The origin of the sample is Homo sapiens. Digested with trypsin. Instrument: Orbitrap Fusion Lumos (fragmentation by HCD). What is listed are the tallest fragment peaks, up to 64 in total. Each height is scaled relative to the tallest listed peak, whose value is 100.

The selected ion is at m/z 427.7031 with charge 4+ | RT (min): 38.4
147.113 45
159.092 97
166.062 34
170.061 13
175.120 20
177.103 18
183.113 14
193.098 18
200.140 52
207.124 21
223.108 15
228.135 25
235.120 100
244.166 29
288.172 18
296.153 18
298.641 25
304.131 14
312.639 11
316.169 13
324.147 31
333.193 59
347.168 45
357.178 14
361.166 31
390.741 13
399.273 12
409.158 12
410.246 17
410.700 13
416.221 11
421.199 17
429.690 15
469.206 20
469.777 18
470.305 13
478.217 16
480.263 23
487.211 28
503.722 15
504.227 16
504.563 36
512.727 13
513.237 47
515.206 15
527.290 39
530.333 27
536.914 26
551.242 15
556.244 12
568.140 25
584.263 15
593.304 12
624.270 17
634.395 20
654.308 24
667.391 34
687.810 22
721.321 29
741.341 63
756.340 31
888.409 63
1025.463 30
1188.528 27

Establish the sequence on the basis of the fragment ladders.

The precursor appears at m/z 427.7031 with charge 4+; its neutral mass is 1706.783 Da.

y series, C-terminal residue first, counted from water plus a proton (19.018):
y1 147.113: +128.095 = K
y2 333.193: +186.080 = W
y3 480.263: +147.070 = F
y? 654.308: +174.045 = perhaps S + S
y? 741.341: +87.033 = S
y? 888.409: +147.068 = F
y? 1025.463: +137.054 = H
y? 1188.528: +163.065 = Y
From the end of the y ladder to the whole peptide (MH+): 519.26 = a gap that this step does not resolve

Reading, N- to C-terminus: [519.26 Da]YHFS[174.045 Da]FWK (unresolved stretches are given as masses).

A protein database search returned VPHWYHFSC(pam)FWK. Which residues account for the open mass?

519.26 Da is VPHW, whose residues add up to 519.259.
174.045 Da is C(pam), whose residues add up to 174.046.
Whole peptide: calculated 1706.782 Da, measured 1706.783.

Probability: 90%
Peaks accounted for:
- imm W, 159.092
- y5, 741.341
- y6, 888.409
- y2, 333.193
- y7^2+, 513.237
- y1, 147.113
- y10^3+, 504.563
- y10^2+, 756.340
- y7, 1025.463
- int. PHWYH, 721.321
- int. HWY, 487.211
- y8, 1188.528
- y11^3+, 536.914
- y4, 654.308
- y3, 480.263
- y9^2+, 687.810
- int. HWYH, 624.270
- int. PHW, 421.199
- int. PHWY, 584.263
- y2-NH3, 316.169
- b6^2+, 410.700
- int. FSC(pam), 409.158